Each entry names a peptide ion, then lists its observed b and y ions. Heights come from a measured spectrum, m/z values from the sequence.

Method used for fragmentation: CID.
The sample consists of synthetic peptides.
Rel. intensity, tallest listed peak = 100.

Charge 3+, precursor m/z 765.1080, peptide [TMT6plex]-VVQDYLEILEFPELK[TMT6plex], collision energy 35
(329.2386,3) <b1>
(358.2312,9) <y4++>
(376.2757,31) <y1>
(431.7654,11) <y5++>
(489.3598,8) <y2>
(496.2867,4) <y6++>
(552.8287,7) <y7++>
(609.3708,3) <y8++>
(618.4024,3) <y3>
(671.3926,3) <b4>
(673.8921,1) <y9++>
(715.4551,100) <y4>
(730.4341,5) <y10++>
(862.5236,24) <y5>
(947.5400,1) <b6>
(991.5662,12) <y6>
(1076.5825,9) <b7>
(1189.6666,11) <b8>
(1431.7932,3) <b10>
(1578.8617,3) <b11>

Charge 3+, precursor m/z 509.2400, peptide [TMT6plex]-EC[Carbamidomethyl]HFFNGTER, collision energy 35
(175.1190,8) <y1>
(304.1616,1) <y2>
(328.6548,65) <b3++>
(359.2128,19) <b1>
(402.1890,63) <b4++>
(405.2092,2) <y3>
(435.7089,9) <y7++>
(462.2307,47) <y4>
(475.7232,32) <b5++>
(519.2435,23) <b2>
(532.7447,14) <b6++>
(561.2554,10) <b7++>
(576.2736,78) <y5>
(584.2537,25) <y9++>
(611.7793,3) <b8++>
(656.3024,80) <b3>
(676.3005,8) <b9++>
(723.3420,100) <y6>
(803.3708,4) <b4>
(870.4105,25) <y7>

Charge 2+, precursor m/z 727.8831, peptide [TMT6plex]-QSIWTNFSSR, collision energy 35
(262.1510,4) <y2>
(349.1830,6) <y3>
(356.1747,2) <y6++>
(358.2288,46) <b1>
(445.2608,42) <b2>
(496.2514,9) <y4>
(549.2723,1) <y9++>
(558.3448,57) <b3>
(610.2944,12) <y5>
(711.3420,39) <y6>
(744.4242,35) <b4>
(845.4719,28) <b5>
(897.4213,83) <y7>
(959.5148,36) <b6>
(1010.5054,29) <y8>
(1097.5375,100) <y9>
(1106.5833,31) <b7>
(1193.6152,17) <b8>
(1280.6472,16) <b9>

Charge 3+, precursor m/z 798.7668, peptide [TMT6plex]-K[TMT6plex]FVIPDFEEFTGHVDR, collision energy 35
(290.1459,3) <y2>
(294.2177,15) <b1++>
(367.7519,53) <b2++>
(389.2143,4) <y3>
(416.2090,21) <y7++>
(417.2861,95) <b3++>
(473.8281,93) <b4++>
(480.7303,1) <y8++>
(522.3545,16) <b5++>
(526.2732,9) <y4>
(579.8680,100) <b6++>
(583.2947,23) <y5>
(587.4281,10) <b1>
(618.7858,12) <y10++>
(653.4022,17) <b7++>
(676.2993,10) <y11++>
(684.3423,27) <y6>
(717.9235,46) <b8++>
(724.8257,57) <y12++>
(734.4965,14) <b2>
(781.3677,22) <y13++>
(782.4448,42) <b9++>
(830.9019,3) <y14++>
(831.4108,37) <y7>
(833.5649,38) <b3>
(855.9790,9) <b10++>
(904.4361,11) <y15++>
(906.5028,17) <b11++>
(935.0135,4) <b12++>
(946.6490,71) <b4>
(960.4534,31) <y8>
(1003.5430,12) <b13++>
(1043.7018,5) <b5>
(1053.0773,5) <b14++>
(1089.4960,19) <y9>
(1110.5907,67) <b15++>
(1158.7288,8) <b6>
(1236.5643,41) <y10>
(1305.7971,1) <b7>
(1351.5913,8) <y11>
(1434.8397,3) <b8>
(1448.6440,66) <y12>
(1561.7281,7) <y13>
(1563.8823,6) <b9>
(1660.7965,1) <y14>

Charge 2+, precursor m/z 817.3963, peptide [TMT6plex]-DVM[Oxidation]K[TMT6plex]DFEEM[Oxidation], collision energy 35
(295.0958,2) <y2>
(345.1971,19) <b1>
(444.2656,7) <b2>
(474.7831,7) <b4++>
(532.2966,100) <b5++>
(571.2068,12) <y4>
(591.3010,5) <b3>
(605.8307,15) <b6++>
(645.3014,3) <y8++>
(670.3521,66) <b7++>
(686.2338,2) <y5>
(734.8734,96) <b8++>
(948.5588,2) <b4>
(1043.4917,4) <y6>
(1063.5858,18) <b5>
(1190.5271,5) <y7>
(1210.6542,3) <b6>
(1289.5955,10) <y8>
(1339.6968,4) <b7>
(1468.7394,2) <b8>

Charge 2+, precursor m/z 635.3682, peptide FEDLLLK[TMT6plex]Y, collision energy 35
(277.1183,4) <b2>
(392.1452,7) <b3>
(505.2293,10) <b4>
(539.3391,39) <y2>
(544.8313,100) <b7++>
(561.8340,1) <y7++>
(618.3134,29) <b5>
(652.4232,48) <y3>
(731.3974,22) <b6>
(765.5072,13) <y4>
(878.5912,3) <y5>
(993.6182,5) <y6>

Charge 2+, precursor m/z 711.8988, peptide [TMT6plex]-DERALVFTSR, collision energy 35
(345.1971,9) <b1>
(474.2397,3) <b2>
(475.2825,8) <y8++>
(510.2671,2) <y4>
(530.8030,9) <b7++>
(539.8038,100) <y9++>
(581.3269,2) <b8++>
(624.8429,2) <b9++>
(630.3409,2) <b3>
(793.4567,4) <y7>
(949.5578,3) <y8>
(1060.5989,2) <b7>
(1078.6003,8) <y9>
(1248.6786,3) <b9>

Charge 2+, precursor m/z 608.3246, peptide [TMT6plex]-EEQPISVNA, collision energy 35
(204.0979,31) <y2>
(303.1663,9) <y3>
(359.2128,31) <b1>
(390.1983,30) <y4>
(488.2554,4) <b2>
(503.2824,6) <y5>
(616.3140,36) <b3>
(713.3668,4) <b4>
(728.3937,3) <y7>
(826.4508,100) <b5>
(857.4363,49) <y8>
(913.4828,27) <b6>
(1012.5513,95) <b7>

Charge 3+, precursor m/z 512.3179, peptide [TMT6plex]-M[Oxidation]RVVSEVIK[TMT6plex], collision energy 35
(376.2757,100) <y1>
(474.2627,100) <b6++>
(489.3598,100) <y2>
(588.4282,100) <y3>

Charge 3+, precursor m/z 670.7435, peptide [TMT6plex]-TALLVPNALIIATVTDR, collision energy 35
(290.1459,15) <y2>
(331.2179,1) <b1>
(391.1936,34) <y3>
(444.7611,3) <y8++>
(490.2620,53) <y4>
(501.3031,4) <y9++>
(515.3391,3) <b3>
(536.8217,11) <y10++>
(591.3097,80) <y5>
(593.8431,5) <y11++>
(628.4232,24) <b4>
(642.3695,100) <y12++>
(662.3468,65) <y6>
(691.9037,1) <y13++>
(727.4915,72) <b5>
(775.4308,50) <y7>
(804.9878,1) <y15++>
(888.5149,22) <y8>
(938.5872,3) <b7>
(1001.5990,3) <y9>
(1009.6243,8) <b8>
(1122.7084,11) <b9>

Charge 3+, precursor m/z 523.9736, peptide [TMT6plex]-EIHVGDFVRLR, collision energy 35
(175.1190,12) <y1>
(222.6557,1) <y3++>
(272.1899,5) <y4++>
(288.2030,6) <y2>
(305.1815,23) <b3++>
(345.7241,100) <y5++>
(354.7157,6) <b4++>
(359.2128,14) <b1>
(383.2265,5) <b5++>
(403.2376,9) <y6++>
(431.7483,4) <y7++>
(440.7399,22) <b6++>
(444.3041,6) <y3>
(472.2969,37) <b2>
(481.2825,23) <y8++>
(514.2742,18) <b7++>
(543.3726,5) <y4>
(549.8120,7) <y9++>
(563.8083,3) <b8++>
(606.3540,19) <y10++>
(609.3558,29) <b3>
(641.8589,34) <b9++>
(690.4410,13) <y5>
(698.4009,25) <b10++>
(708.4242,35) <b4>
(765.4457,3) <b5>
(805.4679,3) <y6>
(862.4894,6) <y7>
(880.4726,33) <b6>
(961.5578,2) <y8>

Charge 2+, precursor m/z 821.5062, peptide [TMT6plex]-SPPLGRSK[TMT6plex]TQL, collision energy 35
(317.2022,15) <b1>
(614.8824,2) <y9++>
(624.3918,3) <b4>
(641.4058,9) <b8++>
(663.4088,100) <y10++>
(681.4133,1) <b5>
(691.9296,6) <b9++>
(718.4661,3) <y4>
(755.9589,21) <b10++>
(805.4981,8) <y5>
(837.5144,2) <b6>
(1018.6207,4) <y7>
(1131.7047,1) <y8>
(1228.7574,6) <y9>
(1281.8043,1) <b8>
(1325.8103,36) <y10>

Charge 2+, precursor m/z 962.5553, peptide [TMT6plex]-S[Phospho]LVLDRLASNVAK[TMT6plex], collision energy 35
(376.2757,15) <y1>
(397.1686,1) <b1>
(447.3128,3) <y2>
(497.2702,1) <b6++>
(510.2526,1) <b2>
(544.3429,12) <y8++>
(546.3813,5) <y3>
(601.8564,3) <y9++>
(609.3210,3) <b3>
(632.8468,1) <b9++>
(658.3984,2) <y10++>
(660.4242,5) <y4>
(689.8683,1) <b10++>
(707.9326,2) <y11++>
(722.4051,3) <b4>
(739.4025,11) <b11++>
(747.4562,3) <y5>
(764.4746,8) <y12++>
(774.9210,100) <b12++>
(818.4933,6) <y6>
(837.4321,20) <b5>
(931.5774,14) <y7>
(1087.6785,23) <y8>
(1106.6172,2) <b7>
(1177.6543,2) <b8>
(1202.7054,3) <y9>
(1264.6864,2) <b9>
(1315.7896,3) <y10>
(1378.7292,1) <b10>
(1414.8579,2) <y11>
(1477.7977,1) <b11>
(1527.9420,4) <y12>
(1548.8348,3) <b12>